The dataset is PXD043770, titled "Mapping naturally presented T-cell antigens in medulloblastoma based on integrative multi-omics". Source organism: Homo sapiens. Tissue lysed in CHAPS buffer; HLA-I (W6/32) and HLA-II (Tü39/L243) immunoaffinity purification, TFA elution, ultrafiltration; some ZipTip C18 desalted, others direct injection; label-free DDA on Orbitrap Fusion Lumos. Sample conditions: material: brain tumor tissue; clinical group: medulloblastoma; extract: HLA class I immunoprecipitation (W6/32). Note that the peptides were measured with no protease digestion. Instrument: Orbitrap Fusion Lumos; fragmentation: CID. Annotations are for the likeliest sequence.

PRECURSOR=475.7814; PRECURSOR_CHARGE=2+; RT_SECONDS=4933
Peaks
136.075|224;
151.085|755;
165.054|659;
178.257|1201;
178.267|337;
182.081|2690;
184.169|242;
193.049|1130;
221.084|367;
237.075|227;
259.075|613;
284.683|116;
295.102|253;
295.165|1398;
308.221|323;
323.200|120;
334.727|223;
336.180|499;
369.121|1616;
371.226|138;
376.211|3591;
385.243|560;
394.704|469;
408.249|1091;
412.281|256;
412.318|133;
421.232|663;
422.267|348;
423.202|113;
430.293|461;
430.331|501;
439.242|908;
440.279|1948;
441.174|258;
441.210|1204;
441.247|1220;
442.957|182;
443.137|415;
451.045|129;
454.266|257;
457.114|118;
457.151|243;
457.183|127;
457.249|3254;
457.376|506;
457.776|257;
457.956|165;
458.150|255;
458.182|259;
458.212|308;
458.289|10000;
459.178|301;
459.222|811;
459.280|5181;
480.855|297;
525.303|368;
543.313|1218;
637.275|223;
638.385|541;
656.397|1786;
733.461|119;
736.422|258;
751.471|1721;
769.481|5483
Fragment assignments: b8 = 769.481 | y1 = 182.081 | b7 = 656.397 | b8-H2O = 751.471 | y2 = 295.165 | b6 = 543.313 | y3 = 408.249 | int SLAL = 385.243 | b7-H2O = 638.385 | b6-H2O = 525.303 | y7 = 736.422 | b5-H2O = 454.266 | immonium Y = 136.075 | int LGSL = 371.226
Best hit: TLGSLALLY
P(correct): 60%
Next best: TILNTLIY (prob. 15%); LASLSALIY (prob. 5%)
More than one sequence is compatible with the scan.